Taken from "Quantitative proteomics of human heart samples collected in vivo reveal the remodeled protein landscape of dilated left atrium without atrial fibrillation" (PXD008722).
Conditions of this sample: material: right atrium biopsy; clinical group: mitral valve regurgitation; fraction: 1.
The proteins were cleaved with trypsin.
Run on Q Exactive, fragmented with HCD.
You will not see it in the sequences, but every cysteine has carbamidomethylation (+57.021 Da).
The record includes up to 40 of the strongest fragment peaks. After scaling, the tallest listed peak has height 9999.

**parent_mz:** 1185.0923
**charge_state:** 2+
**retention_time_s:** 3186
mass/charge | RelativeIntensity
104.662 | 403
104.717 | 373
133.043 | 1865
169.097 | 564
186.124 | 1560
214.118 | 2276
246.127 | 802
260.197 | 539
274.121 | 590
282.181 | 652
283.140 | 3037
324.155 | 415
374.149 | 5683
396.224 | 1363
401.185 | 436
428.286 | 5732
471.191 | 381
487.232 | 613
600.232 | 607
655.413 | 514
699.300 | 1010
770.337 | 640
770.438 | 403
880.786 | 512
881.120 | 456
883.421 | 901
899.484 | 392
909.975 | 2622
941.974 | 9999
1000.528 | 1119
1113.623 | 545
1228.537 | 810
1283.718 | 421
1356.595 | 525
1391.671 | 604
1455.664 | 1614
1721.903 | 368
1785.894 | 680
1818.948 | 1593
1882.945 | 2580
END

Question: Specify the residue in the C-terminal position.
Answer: K, that is, lysine.

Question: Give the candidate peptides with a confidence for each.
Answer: NVCLPPEM(ox)EVALTEDQVPALK (almost certain, 99%)

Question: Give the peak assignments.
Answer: 133.043 C(cam) immonium, 169.097 int(PA), 186.124 a2, 214.118 b2, 246.127 int(CL-CO), 260.197 y2, 274.121 int(CL), 282.181 int(PAL), 324.155 int(PPE), 374.149 b3, 396.224 int(QVPA), 428.286 y4, 471.191 int(PPEM(ox)), 487.232 b4, 600.232 int(PPEM(ox)E), 655.413 y6, 699.300 int(PPEM(ox)EV), 770.438 y7, 899.484 y8, 909.975 y17-CH4SO++, 941.974 y17++, 1000.528 y9, 1113.623 y10, 1283.718 y12, 1721.903 y16-CH4SO, 1785.894 y16, 1818.948 y17-CH4SO, 1882.945 y17

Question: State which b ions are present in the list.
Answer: b2, b3 and b4.

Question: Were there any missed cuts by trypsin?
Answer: It has none.

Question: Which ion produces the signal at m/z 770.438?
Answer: That peak, m/z 770.438, is y7: the last 7 residues (DQVPALK), charge 1+.

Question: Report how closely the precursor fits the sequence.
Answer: theoretical_mz=1185.0900; error=+1.9 ppm.